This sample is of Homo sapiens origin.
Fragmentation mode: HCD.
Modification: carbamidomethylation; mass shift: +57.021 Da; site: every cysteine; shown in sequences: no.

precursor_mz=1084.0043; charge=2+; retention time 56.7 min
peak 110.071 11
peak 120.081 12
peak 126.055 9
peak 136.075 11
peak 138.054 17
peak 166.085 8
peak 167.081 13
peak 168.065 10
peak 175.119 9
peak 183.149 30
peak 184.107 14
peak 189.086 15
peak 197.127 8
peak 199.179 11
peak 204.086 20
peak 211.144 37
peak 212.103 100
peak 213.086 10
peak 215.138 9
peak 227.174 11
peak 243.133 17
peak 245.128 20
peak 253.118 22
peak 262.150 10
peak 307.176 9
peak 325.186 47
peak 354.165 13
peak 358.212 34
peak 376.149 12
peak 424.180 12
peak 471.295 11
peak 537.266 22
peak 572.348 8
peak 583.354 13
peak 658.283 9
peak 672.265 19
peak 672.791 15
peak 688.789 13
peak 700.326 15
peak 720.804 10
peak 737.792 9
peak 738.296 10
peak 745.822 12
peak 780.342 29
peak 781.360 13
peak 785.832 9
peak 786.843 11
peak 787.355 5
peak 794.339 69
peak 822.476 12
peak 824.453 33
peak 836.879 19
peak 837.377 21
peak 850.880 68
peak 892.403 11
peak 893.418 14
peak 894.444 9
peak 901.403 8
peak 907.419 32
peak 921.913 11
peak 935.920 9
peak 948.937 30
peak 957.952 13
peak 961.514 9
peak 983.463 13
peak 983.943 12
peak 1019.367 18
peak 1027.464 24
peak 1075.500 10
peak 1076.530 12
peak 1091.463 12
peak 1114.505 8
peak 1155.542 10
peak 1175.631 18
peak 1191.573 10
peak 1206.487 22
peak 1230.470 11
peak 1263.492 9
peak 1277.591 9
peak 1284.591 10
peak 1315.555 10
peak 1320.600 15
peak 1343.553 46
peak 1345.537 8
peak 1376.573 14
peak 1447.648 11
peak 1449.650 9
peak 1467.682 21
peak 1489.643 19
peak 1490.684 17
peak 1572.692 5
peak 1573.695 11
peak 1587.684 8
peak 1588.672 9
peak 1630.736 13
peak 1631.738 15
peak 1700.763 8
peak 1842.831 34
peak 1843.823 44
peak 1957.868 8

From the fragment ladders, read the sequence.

The neutral mass of the precursor (m/z 1084.0043, 2+) is 2165.994 Da.

y series, reading in from the C-terminus, initial value water plus a proton (19.018):
y1 166.085: +147.067 = F
y2 253.118: +87.033 = S
y3 354.165: +101.047 = T
y? 824.453: +470.288 = an unassigned stretch
y? 961.514: +137.061 = H
y? 1076.530: +115.016 = D
y? 1191.573: +115.043 = D
y? 1320.600: +129.027 = E
y? 1467.682: +147.082 = F
y? 1630.736: +163.054 = Y
y? 1842.831: +212.095 = a gap that could be D + P
Subtracting the last y ion from MH+: 324.17 = an unassigned stretch

Start at 1.007 (a proton) and follow the b series from the N-terminus:
b2 211.144: +210.137 = a gap that could be L/I + P
b3 325.186: +114.042 = N
b5 537.266: +212.080 = a gap that could be D + P
b6 700.326: +163.060 = Y
b? 1091.463: +391.137 = an unassigned stretch
b? 1206.487: +115.024 = D
b? 1343.553: +137.066 = H
b? 1587.684: +244.131 = a gap that could be F + P, or L/I + M
b? 1700.763: +113.079 = L/I

b 1700.763 plus y 354.165 differs from the neutral mass plus two protons by 113.08 = L/I

These singly charged ions give only part of the sequence: [210.137]N[212.080]YFEDDH[244.131]LLTSF. Leu and Ile weigh the same, so both are written L.

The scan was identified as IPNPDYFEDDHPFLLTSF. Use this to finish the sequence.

210.137 Da is IP, whose residues add up to 210.137.
212.080 Da is PD, whose residues add up to 212.080.
244.131 Da is PF, whose residues add up to 244.121.
Peptide mass: 2165.995 Da (calculated).

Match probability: 0.99
Assignments: 110.071 imm(H), 120.081 imm(F), 136.075 imm(Y), 166.085 y1, 183.149 a2, 184.107 internal PN-CO, 189.086 internal TS, 197.127 internal LT-H2O, 199.179 internal LL-CO, 211.144 b2, 212.103 internal PN, 213.086 internal PD, 215.138 internal LT, 227.174 internal LL, 245.128 internal PF, 253.118 y2, 307.176 b3-H2O, 325.186 b3, 354.165 y3, 358.212 internal PFL, 376.149 internal PDY, 424.180 internal PNPD, 471.295 internal PFLL, 537.266 b5, 700.326 b6, 720.804 b12 2+, 785.832 b13-NH3 2+, 794.339 b13 2+, 824.453 y7, 850.880 b14 2+, 907.419 b15 2+, 921.913 y15 2+, 948.937 b16-H2O 2+, 957.952 b16 2+, 961.514 y8, 1027.464 y17 2+, 1075.500 p-NH3 2+, 1076.530 y9, 1091.463 b9, 1191.573 y10, 1206.487 b10, 1315.555 a11, 1320.600 y11, 1343.553 b11, 1449.650 y12-H2O, 1467.682 y12, 1587.684 b13, 1630.736 y13, 1631.738 y13 isotope, 1700.763 b14, 1842.831 y15, 1843.823 y15 isotope